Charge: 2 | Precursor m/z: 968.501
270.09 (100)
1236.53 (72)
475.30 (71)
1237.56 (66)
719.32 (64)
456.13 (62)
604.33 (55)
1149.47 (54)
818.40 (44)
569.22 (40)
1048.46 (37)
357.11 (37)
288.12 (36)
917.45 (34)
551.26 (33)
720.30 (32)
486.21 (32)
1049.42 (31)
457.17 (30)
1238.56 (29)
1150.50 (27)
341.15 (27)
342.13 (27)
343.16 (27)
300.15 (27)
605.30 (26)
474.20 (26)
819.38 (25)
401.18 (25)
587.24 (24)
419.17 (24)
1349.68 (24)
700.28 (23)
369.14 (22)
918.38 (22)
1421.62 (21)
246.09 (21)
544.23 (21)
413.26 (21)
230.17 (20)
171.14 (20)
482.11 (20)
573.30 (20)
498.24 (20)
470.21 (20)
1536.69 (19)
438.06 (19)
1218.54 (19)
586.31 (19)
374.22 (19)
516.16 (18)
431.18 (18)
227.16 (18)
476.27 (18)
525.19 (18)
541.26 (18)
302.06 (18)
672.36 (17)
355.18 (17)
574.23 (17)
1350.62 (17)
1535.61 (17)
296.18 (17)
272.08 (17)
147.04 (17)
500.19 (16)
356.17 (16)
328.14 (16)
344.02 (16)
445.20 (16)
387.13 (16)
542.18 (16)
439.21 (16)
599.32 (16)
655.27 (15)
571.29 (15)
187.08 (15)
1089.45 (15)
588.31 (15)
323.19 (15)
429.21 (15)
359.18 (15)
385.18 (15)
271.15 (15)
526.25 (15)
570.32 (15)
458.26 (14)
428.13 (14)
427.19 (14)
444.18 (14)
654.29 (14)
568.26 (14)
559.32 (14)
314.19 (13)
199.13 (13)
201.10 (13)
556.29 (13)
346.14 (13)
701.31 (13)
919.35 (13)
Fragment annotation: 246.09 (y2+ +VK); 374.22 (y3+ +Q); 475.30 (y4+ +T); 604.33 (y5+ +E); 719.32 (y6+ +D); 818.40 (y7+ +V); 917.45 (y8+ +V); 1048.46 (y9+ +M); 1149.47 (y10+ +T); 1236.53 (y11+ +S); 1349.68 (y12+ +L); 1535.61 (y14+ +DA); 288.12 (b3+ +SSI); 401.18 (b4+ +I); 516.16 (b5+ +D); 587.24 (b6+ +A); 700.28 (b7+ +L); 586.31 (y5-H2O+); 1218.54 (y11-H2O+); 270.09 (b3-H2O+); 498.24 (b5-H2O+); 569.22 (b6-H2O+); 559.32 (a6+); 672.36 (a7+); 147.04 (y1+ or a2+); 476.27 (y4+ isotope); 570.32 (b6-H2O+ isotope); 605.30 (y5+ isotope); 720.30 (y6+ isotope); 819.38 (y7+ isotope); 918.38 (y8+ isotope); 1049.42 (y9+ isotope); 1150.50 (y10+ isotope); 1237.56 (y11+ isotope); 1350.62 (y12+ isotope); 1536.69 (y14+ isotope)
Top candidate: SSIIDALSTMVVDETQVK (0.99)
PTMs: none; Elemental formula: C82H142N20O31S; Monoisotopic mass: 1934.9871 Da; Intensity explained: 49%; Cleavages seen: 14 of 17; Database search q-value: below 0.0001; Protein: Glyceraldehyde-3-phosphate dehydrogenase (Tery_3274, Q10ZD8); Species: Trichodesmium erythraeum; Order taken from the database: S1-I3, V17-K18

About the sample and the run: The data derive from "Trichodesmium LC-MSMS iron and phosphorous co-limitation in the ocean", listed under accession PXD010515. The analysed material came from Trichodesmium erythraeum IMS101. Recorded for this sample: strain: IMS101. Cleaved with trypsin. Run on Orbitrap Fusion. Fragment tolerance: 0.5 m/z.